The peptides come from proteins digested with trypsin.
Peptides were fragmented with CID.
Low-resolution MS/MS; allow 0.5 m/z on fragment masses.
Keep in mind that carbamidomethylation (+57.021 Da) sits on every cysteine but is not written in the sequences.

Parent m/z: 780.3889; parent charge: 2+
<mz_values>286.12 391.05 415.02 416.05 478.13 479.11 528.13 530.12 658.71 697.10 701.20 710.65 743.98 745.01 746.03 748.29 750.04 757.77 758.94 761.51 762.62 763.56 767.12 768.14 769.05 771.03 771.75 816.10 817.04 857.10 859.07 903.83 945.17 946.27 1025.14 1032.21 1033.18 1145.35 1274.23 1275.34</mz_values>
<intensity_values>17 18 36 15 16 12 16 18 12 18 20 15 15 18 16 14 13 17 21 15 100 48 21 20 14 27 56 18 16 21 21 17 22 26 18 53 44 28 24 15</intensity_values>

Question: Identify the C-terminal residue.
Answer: Lysine, written K.

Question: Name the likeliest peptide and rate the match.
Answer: VWEISEDGNGNVIK (prob. 0.99)

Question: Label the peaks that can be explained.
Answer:
286.12	b2
415.02	b3
528.13	b4
530.12	y5
701.20	y7
743.98	b6
771.03	prec-H2O++
816.10	y8
859.07	b7
945.17	y9
1032.21	y10
1033.18	y10 isotope
1145.35	y11
1274.23	y12
1275.34	y12 isotope

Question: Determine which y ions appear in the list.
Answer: y5, y7, y8, y9, y10, y11 and y12.

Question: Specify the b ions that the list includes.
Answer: b2, b3, b4, b6 and b7.

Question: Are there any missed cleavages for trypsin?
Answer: No missed sites.